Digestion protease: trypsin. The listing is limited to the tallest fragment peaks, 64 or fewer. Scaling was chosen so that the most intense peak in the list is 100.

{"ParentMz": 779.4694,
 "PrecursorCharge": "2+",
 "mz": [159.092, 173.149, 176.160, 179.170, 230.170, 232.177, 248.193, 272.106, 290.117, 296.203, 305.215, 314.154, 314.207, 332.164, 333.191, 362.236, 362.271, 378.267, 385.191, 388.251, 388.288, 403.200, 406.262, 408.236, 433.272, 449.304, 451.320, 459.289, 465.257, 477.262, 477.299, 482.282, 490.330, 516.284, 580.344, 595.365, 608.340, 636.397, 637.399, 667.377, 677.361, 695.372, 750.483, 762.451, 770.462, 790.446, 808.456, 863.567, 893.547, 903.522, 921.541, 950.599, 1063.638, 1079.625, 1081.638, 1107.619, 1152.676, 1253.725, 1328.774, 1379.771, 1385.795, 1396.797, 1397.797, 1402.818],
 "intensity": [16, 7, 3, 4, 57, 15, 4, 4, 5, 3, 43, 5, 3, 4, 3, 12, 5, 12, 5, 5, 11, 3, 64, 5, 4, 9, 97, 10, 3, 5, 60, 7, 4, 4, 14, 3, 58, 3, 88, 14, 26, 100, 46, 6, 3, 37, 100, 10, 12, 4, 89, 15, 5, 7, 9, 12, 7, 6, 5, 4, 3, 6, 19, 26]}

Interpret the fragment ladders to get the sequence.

The precursor, m/z 779.4694 with charge state 2+, has neutral mass 1556.924 Da.

Starting from water plus a proton (19.018), the y series reads from the C-terminus:
y1 451.320: +432.302 = K(+304.21)
y2 637.399: +186.079 = W
y3 750.483: +113.084 = L/I
y4 863.567: +113.084 = L/I
y5 950.599: +87.032 = S
y6 1081.638: +131.039 = M
y7 1152.676: +71.038 = A
Last y ion to whole peptide (MH+): 405.26 = T with the terminal +304.21

b series, read from the N-terminus, starting from a proton (1.007):
b1 406.262: +405.255 = T with the terminal +304.21
b2 477.299: +71.037 = A
b3 608.340: +131.041 = M
b4 695.372: +87.032 = S
b5 808.456: +113.084 = L/I
b6 921.541: +113.085 = L/I
b7 1107.619: +186.078 = W
Mass difference, last b ion to MH+ minus H2O: 432.30 = K(+304.21)

The match is [+304.2071]-TAMSLLWK[+304.2071] (calculated mass 1556.925 Da). Note that the steps do not separate L from I.

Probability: 99%
Explained peaks:
451.320,y1 +K[+304.2071]
637.399,y2 +W
750.483,y3 +L
863.567,y4 +L
950.599,y5 +S
1081.638,y6 +M
1152.676,y7 +A
406.262,b1 +[+304.2071]-T
477.299,b2 +A
608.340,b3 +M
695.372,b4 +S
808.456,b5 +L
921.541,b6 +L
1107.619,b7 +W
1063.638,y6-H2O
459.289,b2-H2O
677.361,b4-H2O
790.446,b5-H2O
903.522,b6-H2O
378.267,a1
449.304,a2
580.344,a3
667.377,a4
893.547,a6
1079.625,a7
770.462,p-H2O^2
272.106,internal AMS-H2O
290.117,internal AMS
314.154,internal MSL-H2O
314.207,internal SLL
332.164,internal MSL
403.200,internal AMSL
159.092,W immonium
305.215,whole tag